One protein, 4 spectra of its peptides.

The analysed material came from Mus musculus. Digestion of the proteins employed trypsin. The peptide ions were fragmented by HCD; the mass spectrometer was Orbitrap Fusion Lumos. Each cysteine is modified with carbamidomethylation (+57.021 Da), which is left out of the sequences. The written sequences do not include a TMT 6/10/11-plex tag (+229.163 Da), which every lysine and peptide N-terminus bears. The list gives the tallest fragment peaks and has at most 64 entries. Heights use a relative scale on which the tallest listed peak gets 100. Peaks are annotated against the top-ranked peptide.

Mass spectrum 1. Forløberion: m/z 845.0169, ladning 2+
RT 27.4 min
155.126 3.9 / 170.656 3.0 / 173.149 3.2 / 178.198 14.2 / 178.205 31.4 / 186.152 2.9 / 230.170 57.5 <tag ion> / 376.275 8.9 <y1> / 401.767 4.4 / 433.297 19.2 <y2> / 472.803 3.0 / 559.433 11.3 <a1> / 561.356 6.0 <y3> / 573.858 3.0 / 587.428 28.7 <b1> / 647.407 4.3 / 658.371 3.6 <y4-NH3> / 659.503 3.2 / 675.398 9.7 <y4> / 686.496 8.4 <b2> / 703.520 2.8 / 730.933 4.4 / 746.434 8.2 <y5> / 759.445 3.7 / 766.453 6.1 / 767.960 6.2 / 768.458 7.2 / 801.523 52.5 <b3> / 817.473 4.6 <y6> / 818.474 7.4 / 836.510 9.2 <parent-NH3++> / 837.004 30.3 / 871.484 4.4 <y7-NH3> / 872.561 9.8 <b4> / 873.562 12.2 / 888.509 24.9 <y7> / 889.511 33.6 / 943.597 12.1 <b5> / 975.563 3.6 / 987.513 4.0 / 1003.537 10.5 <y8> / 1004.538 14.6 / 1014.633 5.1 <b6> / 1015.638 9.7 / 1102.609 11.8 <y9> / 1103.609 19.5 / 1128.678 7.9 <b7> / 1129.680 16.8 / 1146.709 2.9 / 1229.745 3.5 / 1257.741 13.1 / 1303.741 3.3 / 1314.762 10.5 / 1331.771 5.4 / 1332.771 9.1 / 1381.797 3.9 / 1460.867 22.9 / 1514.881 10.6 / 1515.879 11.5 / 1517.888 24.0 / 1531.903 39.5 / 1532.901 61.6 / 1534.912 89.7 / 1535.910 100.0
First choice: KVDAAANQGK [99%]

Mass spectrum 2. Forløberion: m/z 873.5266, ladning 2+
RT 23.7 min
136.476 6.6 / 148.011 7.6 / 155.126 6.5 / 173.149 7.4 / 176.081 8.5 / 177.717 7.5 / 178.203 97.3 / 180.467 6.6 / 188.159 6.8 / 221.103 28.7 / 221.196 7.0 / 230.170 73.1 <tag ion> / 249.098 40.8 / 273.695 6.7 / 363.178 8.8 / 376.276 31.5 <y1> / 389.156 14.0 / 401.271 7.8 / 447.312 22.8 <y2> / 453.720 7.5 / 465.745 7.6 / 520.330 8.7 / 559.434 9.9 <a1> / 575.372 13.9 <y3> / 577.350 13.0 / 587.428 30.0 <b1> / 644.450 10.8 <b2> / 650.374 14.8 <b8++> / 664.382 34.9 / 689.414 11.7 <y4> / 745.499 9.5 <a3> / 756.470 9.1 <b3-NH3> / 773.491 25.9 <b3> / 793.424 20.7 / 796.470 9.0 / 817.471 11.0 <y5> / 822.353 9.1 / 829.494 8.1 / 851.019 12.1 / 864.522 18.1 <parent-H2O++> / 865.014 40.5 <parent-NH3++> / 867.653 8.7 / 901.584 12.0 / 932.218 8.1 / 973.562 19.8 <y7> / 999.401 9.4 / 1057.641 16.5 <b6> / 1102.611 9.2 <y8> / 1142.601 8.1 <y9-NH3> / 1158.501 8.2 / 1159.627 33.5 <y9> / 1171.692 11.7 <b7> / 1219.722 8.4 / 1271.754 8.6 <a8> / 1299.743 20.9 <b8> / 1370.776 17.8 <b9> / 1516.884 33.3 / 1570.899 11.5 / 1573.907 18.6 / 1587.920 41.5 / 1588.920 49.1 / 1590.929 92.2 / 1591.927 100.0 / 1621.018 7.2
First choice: KGEGVQNQAK [99%]

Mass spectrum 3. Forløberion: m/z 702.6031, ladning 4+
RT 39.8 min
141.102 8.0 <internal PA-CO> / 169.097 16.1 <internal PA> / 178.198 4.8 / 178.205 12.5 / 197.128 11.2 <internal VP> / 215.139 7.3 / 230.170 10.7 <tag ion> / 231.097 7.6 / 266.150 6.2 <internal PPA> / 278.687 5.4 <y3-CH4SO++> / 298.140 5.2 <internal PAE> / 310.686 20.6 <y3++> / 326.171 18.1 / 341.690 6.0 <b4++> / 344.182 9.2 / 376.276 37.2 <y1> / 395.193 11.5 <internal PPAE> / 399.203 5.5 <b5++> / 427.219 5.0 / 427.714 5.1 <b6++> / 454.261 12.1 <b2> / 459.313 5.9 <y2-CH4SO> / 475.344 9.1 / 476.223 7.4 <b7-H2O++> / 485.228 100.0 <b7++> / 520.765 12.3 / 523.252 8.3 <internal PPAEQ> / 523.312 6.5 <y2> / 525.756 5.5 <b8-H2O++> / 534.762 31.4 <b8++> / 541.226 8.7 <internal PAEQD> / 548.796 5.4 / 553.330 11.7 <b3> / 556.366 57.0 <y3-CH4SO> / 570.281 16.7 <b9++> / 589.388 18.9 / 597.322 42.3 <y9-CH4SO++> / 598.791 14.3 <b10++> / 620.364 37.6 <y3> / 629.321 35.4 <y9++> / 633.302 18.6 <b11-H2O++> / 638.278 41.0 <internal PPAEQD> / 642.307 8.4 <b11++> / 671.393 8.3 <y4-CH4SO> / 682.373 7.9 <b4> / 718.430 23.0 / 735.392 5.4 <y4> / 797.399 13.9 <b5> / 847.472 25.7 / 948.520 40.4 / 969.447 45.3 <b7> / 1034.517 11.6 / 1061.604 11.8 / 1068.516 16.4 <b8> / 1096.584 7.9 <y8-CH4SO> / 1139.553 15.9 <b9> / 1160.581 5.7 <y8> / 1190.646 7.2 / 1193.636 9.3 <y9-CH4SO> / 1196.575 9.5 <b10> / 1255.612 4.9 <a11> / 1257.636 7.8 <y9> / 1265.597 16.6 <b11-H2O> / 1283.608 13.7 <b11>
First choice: SHVEDGDVAGSPAVPPAEQDPM[Oxidation]K [99%]

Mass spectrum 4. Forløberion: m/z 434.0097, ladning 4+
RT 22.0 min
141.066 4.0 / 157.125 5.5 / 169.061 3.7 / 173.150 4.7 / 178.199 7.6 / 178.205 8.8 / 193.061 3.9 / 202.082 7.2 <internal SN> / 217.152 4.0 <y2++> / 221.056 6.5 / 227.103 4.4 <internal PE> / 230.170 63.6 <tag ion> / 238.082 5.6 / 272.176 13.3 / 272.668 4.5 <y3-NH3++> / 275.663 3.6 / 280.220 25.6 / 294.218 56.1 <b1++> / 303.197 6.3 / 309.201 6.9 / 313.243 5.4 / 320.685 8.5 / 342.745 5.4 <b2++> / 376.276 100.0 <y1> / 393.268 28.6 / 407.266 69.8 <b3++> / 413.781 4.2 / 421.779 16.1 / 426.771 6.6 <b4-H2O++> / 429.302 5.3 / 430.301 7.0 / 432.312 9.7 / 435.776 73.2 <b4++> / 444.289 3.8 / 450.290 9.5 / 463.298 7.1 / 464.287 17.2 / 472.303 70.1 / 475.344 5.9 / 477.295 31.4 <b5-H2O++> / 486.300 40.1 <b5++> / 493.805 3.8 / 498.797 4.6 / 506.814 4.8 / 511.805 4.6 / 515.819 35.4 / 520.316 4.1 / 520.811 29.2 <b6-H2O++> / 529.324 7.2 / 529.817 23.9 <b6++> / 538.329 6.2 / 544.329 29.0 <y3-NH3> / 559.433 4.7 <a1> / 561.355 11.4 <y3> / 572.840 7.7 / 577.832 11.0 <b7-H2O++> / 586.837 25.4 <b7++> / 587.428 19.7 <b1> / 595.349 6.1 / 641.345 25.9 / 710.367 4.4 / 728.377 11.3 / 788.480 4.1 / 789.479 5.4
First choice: KPEGTSNQGK [99%]

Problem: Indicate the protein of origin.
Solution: Ribosome-binding protein 1 (Rrbp1, Q99PL5).